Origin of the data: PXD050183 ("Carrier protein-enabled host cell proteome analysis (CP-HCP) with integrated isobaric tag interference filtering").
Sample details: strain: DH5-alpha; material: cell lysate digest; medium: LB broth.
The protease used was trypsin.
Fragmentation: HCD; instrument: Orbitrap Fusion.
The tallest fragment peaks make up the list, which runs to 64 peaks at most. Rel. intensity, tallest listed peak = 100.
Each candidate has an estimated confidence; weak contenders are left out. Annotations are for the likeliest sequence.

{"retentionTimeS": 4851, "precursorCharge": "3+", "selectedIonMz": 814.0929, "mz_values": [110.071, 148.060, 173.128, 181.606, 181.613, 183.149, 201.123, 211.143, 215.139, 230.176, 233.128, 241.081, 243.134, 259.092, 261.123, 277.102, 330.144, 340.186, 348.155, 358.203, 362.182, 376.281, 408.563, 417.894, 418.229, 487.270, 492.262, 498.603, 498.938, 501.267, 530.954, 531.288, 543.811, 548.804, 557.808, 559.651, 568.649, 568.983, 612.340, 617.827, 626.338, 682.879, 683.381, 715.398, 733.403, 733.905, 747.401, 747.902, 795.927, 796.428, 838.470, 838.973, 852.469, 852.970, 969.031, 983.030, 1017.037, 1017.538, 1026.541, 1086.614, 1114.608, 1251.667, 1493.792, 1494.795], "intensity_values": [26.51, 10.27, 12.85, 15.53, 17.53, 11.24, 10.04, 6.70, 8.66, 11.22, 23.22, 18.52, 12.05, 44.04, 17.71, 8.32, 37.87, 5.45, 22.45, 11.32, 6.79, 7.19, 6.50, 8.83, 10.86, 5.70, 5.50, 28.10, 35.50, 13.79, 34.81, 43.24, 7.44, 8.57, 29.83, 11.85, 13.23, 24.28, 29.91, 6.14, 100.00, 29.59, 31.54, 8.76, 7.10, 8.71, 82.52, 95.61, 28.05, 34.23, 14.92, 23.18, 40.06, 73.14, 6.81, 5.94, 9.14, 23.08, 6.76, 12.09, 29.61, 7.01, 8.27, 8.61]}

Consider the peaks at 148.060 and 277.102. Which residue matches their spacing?
Observed 129.042, residue mass 129.043, matched to glutamate (E).

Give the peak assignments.
y1 = 148.060; y2 = 277.102; b4 = 715.398; b4²⁺ = 358.203; b7²⁺ = 501.267; b8 = 1114.608; b8²⁺ = 557.808; b9 = 1251.667; b9²⁺ = 626.338; b10²⁺ = 682.879; b11 = 1493.792; b11²⁺ = 747.401; b12²⁺ = 795.927; b13²⁺ = 852.469; y2-H2O = 259.092; b7-H2O²⁺ = 492.262; b8-H2O²⁺ = 548.804; b9-NH3²⁺ = 617.827; b16-H2O²⁺ = 1017.037; b16-NH3²⁺ = 1017.538; a8 = 1086.614; PYS-H2O internal = 330.144; IEP internal = 340.186; PYS internal = 348.155; imm. H = 110.071; b10²⁺+i = 683.381; b11²⁺+i = 747.902; b12²⁺+i = 796.428; b13²⁺+i = 852.970; b11+i = 1494.795

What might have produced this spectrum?
(tmt)-VRDDANTLHIEPLPYSLEE, probability 0.99

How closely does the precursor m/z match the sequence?
The error is +3.4 ppm relative to the theoretical m/z of 814.0901.